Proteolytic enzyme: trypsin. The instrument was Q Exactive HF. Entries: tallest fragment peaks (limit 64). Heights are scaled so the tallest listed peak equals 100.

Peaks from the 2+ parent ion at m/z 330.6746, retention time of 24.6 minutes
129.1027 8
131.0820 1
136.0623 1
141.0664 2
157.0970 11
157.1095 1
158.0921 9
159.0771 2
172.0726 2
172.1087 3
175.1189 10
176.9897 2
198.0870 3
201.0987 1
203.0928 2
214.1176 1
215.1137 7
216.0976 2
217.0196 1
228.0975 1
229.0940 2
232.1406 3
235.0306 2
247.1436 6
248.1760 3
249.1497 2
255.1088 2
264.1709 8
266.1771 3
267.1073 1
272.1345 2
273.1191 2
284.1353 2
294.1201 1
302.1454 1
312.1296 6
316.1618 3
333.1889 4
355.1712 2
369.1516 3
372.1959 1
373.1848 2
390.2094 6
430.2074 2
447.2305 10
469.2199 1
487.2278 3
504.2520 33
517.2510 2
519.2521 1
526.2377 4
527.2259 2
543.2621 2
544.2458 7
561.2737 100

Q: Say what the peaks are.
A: 175.1189 y1, 447.2305 y4, 504.2520 y5, 561.2737 y6, 157.0970 b2, 214.1176 b3, 157.1095 y1-H2O, 158.0921 y1-NH3, 272.1345 y2-NH3, 430.2074 y4-NH3, 215.1137 y4-H2O++, 487.2278 y5-NH3, 543.2621 y6-H2O, 544.2458 y6-NH3, 129.1027 a2, 131.0820 int(SA-CO), 141.0664 int(SA-H2O), 159.0771 int(SA), 198.0870 int(GSA-H2O), 216.0976 int(GSA), 255.1088 int(SAN-H2O), 273.1191 int(SAN)

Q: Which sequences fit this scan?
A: VGGSANR, probability 95%